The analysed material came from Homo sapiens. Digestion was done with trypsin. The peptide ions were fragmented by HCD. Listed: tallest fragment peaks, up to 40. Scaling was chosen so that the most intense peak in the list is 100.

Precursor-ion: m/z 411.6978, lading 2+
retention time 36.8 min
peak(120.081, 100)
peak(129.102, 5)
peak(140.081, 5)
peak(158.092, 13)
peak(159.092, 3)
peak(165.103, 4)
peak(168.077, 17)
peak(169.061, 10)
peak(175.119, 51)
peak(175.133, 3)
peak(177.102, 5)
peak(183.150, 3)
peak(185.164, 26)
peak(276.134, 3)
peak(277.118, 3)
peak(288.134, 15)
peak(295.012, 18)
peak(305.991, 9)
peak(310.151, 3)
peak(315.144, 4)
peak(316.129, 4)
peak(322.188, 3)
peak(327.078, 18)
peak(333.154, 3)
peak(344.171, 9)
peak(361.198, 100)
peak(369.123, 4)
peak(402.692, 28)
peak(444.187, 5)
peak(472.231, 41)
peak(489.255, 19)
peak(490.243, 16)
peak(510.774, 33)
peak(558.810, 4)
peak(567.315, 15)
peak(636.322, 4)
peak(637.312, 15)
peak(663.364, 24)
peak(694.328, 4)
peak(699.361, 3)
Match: QGFQ(+0.98)WR (confidence 99%)
PTMs: deamidation on Q4
Precursor error: -1.2 ppm
Explained intensity: 65%
Protein: Cyclin-dependent kinase 15 (CDK15, Q96Q40)
Measured neutral mass: 821.381 Da
Order not shown by the fragments: none
Annotation:
peak(120.081, 100) imm F
peak(129.102, 5) unassigned
peak(140.081, 5) unassigned
peak(158.092, 13) a2
peak(159.092, 3) imm W
peak(165.103, 4) unassigned
peak(168.077, 17) b2-H2O
peak(169.061, 10) b2-NH3
peak(175.119, 51) y1
peak(175.133, 3) unassigned
peak(177.102, 5) unassigned
peak(183.150, 3) unassigned
peak(185.164, 26) unassigned
peak(276.134, 3) unassigned
peak(277.118, 3) internal FQ(+0.98)
peak(288.134, 15) unassigned
peak(295.012, 18) unassigned
peak(305.991, 9) unassigned
peak(310.151, 3) unassigned
peak(315.144, 4) b3-H2O
peak(316.129, 4) b3-NH3
peak(322.188, 3) unassigned
peak(327.078, 18) unassigned
peak(333.154, 3) b3
peak(344.171, 9) y2-NH3
peak(361.198, 100) y2
peak(369.123, 4) unassigned
peak(402.692, 28) p-H2O++
peak(444.187, 5) b4-H2O
peak(472.231, 41) y3-H2O
peak(489.255, 19) unassigned
peak(490.243, 16) y3
peak(510.774, 33) unassigned
peak(558.810, 4) unassigned
peak(567.315, 15) unassigned
peak(636.322, 4) unassigned
peak(637.312, 15) y4
peak(663.364, 24) unassigned
peak(694.328, 4) y5
peak(699.361, 3) unassigned